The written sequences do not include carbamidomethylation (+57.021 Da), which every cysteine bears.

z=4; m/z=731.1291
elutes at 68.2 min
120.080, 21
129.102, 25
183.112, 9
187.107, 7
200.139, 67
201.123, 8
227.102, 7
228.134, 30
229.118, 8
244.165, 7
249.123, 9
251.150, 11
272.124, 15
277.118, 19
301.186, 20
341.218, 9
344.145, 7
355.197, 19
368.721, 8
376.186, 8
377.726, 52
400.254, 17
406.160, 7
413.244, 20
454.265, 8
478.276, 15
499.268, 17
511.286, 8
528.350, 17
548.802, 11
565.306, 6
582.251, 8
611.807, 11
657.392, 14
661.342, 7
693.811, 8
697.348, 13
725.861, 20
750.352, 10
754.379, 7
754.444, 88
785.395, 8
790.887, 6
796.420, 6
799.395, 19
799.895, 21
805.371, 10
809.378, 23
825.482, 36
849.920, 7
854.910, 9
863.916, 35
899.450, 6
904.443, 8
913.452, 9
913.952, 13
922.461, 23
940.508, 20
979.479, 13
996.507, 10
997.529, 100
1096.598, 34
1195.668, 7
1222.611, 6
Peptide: NILHSEDLGKDVEFEVVGDAPEKVGPK
ID confidence: 99%
Mods: none
Calculated mass: 2920.4818 Da
Precursor mass error: +1.9 ppm
Backbone bonds with an ion: 22 of 26
Organism: Homo sapiens
Precursor neutral mass: 2920.487 Da
Order not shown by the fragments: N1-I2, E6-D7, K10-D11, P26-K27
Matched peaks:
y10	997.529
y7	754.444
a2	200.139
y7++	377.726
y8	825.482
b15++	863.916
y11	1096.598
b2	228.134
y1-H2O	129.102
b8	922.461
b7	809.378
b14++ iso1	799.895
imm F	120.080
y3	301.186
y8++	413.244
y9	940.508
b13++	725.861
internal-EF	277.118
b14++	799.395
internal-PEK	355.197
y5	528.350
y10++	499.268
y4	400.254
b4	478.276
internal-VGD	272.124
y6	657.392
b9	979.479
b16++ iso1	913.952
b11++	611.807
internal-LH	251.150
y11++	548.802
b16++	913.452
b15-H2O++	854.910
b3	341.218
internal-EF-CO	249.123
internal-PEKV	454.265
internal-DL-CO	201.123
internal-DL	229.118
b8-H2O	904.443
internal-VEF	376.186
y7-H2O++	368.721
internal-PEKVG	511.286
internal-DVE	344.145
y12	1195.668
b12++	661.342
y2	244.165
internal-PE	227.102
internal-EFE	406.160
y17-NH3++	899.450
b11	1222.611
b14-NH3++	790.887
b5	565.306

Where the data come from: The biological material was derived from Homo sapiens. Recorded for this sample: clinical group: histologically normal; time: fetal; material: liver; extract: basic reversed-phase peptide fractionation; method: basic reversed-phase fractionation, LTQ Orbitrap Elite; fraction: 20. Frag. method: HCD.